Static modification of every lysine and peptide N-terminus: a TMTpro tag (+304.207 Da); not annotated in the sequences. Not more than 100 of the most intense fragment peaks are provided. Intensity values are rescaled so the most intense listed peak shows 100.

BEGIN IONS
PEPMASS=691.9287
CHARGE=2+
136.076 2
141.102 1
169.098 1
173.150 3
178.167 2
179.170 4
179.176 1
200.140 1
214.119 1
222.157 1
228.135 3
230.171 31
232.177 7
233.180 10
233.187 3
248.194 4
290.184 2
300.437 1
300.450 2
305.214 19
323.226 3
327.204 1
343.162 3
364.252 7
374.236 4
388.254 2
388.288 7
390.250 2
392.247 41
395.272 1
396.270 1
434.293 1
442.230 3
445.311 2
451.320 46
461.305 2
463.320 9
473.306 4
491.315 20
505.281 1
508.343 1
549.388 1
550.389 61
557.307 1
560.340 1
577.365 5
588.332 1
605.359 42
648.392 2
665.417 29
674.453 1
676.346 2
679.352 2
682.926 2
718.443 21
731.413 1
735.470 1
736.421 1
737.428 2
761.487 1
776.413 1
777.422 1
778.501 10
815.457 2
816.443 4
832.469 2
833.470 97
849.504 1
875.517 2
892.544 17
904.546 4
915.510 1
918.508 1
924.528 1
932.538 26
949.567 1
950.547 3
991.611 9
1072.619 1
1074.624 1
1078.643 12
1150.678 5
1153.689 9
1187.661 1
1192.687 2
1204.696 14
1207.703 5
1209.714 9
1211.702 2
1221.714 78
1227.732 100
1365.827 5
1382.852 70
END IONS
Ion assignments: y1 +K (451.32); y2 +V (550.39); y3 +D (665.42); y4 +L (778.50); y5 +N (892.54); y6 +V (991.61); b1 +S (392.25); b2 +V (491.32); b3 +N (605.36); b4 +L (718.44); b5 +D (833.47); b6 +V (932.54); y1-NH3 (434.29); y3-NH3 (648.39); y5-NH3 (875.52); b2-H2O (473.31); b3-NH3 (588.33); b5-H2O (815.46); b5-NH3 (816.44); b6-NH3 (915.51); a1 (364.25); a2 (463.32); a3 (577.37); a6 (904.55); precursor-H2O++ (682.93); precursor (1382.85); internal-NL-CO (200.14); internal-VN (214.12); internal-NL (228.14); internal-VNL (327.20); internal-NLD (343.16); internal-VNLD (442.23); whole tag (305.21)
Call: SVNLDVK - 99%
PTMs: only the fixed ones; Elemental formula: C49[13C]14H109N11[15N]4O18; Theoretical neutral mass: 1381.8426 Da; Error: +0.2 ppm; Intensity explained: 60%; Bond coverage: 6 of 6; Protein match: Alpha-crystallin B chain (CRYAB, P02511); Protein positions: 76-82; Observed mass: 1381.843 Da

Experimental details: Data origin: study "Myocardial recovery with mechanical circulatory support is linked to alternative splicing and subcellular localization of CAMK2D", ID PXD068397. In terms of species, the sample is from Homo sapiens. The enzyme used for digestion was trypsin. The experiment used Q Exactive HF-X as its mass spectrometer. The peak lists were processed by MaxQuant, which moves fragments of known charge to their 1+ m/z.